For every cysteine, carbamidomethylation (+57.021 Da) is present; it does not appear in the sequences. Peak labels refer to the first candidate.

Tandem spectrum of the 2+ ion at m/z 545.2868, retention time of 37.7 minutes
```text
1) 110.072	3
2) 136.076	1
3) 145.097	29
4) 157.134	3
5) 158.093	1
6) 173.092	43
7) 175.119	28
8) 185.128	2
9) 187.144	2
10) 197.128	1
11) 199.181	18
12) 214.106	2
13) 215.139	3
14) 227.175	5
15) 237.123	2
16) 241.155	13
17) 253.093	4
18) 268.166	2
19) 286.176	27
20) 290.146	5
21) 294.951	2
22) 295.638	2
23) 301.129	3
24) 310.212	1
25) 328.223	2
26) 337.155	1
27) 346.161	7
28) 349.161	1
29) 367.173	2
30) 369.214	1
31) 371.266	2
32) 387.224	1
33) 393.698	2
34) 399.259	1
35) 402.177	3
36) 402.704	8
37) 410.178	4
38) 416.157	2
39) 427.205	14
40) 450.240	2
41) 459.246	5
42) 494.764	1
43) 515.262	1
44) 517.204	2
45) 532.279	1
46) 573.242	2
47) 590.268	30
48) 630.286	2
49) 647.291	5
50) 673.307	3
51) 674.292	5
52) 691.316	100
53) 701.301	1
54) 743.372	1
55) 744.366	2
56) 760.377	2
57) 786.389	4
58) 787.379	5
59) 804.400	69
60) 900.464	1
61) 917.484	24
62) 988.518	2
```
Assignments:
691.316	y5
804.400	y6
173.092	b2
590.268	y4
145.097	a2
175.119	y1
286.176	b3
917.484	y7
199.181	int(II-CO)
427.205	y3
402.704	y6 2+
346.161	y5 2+
290.146	y2
227.175	int(II)
787.379	y6-NH3
459.246	y7 2+
674.292	y5-NH3
786.389	y6-H2O
410.178	y3-NH3
253.093	int(HD)
215.139	int(IT)
157.134	int(AI-CO)
110.072	imm(H)
301.129	int(YH)
402.177	int(TYH)
673.307	y5-H2O
268.166	b3-H2O
185.128	int(AI)
517.204	int(TYHD)
573.242	y4-NH3
295.638	y4 2+
450.240	y7-H2O 2+
393.698	y6-H2O 2+
416.157	int(YHD)
187.144	int(IT-CO)
328.223	int(IIT)
988.518	y8
371.266	a4
310.212	int(IIT-H2O)
515.262	int(ITYH)
399.259	b4
158.093	y1-NH3
900.464	y7-NH3
197.128	int(IT-H2O)
337.155	y5-H2O 2+
494.764	y8 2+
136.076	imm(Y)
Putative peptide: TAIITYHDR
Chance of being right: 99%
Elemental formula: C48H76N14O15 | Precursor error: -2.2 ppm | Share of listed intensity explained: 93% | Bond coverage: 8 of 8 | From protein: Glycerol-3-phosphate acyltransferase 4 (GPAT4, Q86UL3) | Residues: 226-234 | Order not fixed by the main ion series: none

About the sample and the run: The material is from Homo sapiens. Ions fragmented via HCD.